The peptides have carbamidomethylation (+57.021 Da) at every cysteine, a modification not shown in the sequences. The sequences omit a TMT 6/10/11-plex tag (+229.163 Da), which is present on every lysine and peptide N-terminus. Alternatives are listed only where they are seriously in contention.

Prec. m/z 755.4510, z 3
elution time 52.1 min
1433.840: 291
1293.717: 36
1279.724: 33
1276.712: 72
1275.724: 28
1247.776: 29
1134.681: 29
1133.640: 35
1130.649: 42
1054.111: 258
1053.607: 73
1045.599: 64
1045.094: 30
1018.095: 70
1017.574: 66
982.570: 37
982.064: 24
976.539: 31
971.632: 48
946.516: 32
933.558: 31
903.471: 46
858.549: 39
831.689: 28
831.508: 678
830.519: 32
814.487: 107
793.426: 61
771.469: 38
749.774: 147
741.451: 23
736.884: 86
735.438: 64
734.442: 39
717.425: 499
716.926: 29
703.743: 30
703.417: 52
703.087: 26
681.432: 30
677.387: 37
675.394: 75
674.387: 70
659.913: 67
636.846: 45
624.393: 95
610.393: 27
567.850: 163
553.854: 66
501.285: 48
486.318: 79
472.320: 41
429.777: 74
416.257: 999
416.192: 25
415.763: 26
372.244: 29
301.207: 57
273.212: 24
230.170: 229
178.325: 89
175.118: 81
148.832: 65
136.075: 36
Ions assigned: {"Imm-Y": 136.075, "y1": 175.118, "intact tag": 230.170, "a1": 273.212, "b1": 301.207, "b2": 372.244, "y5^2+": 416.257, "b4^2+": 429.777, "b5^2+": 486.318, "b3": 501.285, "b6^2+": 567.850, "b7^2+": 624.393, "b8^2+": 659.913, "b9^2+": 717.425, "y4": 734.442, "parent-17^3+": 749.774, "y5-17": 814.487, "y5": 831.508, "b4": 858.549, "b5": 971.632, "y13^2+": 982.570, "y7": 1017.574, "y8": 1130.649, "b6": 1134.681, "b7": 1247.776, "y9-18": 1275.724, "y9-17": 1276.712, "y9": 1293.717, "b9": 1433.840}
Possible peptides:
1) AAEKLYLADPMKAR | 99%
Bonds covered: 11 of 13 | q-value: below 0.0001 | From protein: Signal recognition particle 9 kDa protein (SRP9, P49458) | Location: 13-26 | Taxon: Homo sapiens

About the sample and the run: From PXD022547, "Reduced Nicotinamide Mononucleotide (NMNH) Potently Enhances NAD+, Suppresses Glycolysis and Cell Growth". The biological material was derived from Homo sapiens. Sample details: material: cultured cells. The protease here was trypsin. Which instrument and fragmentation? Orbitrap Fusion Lumos and HCD.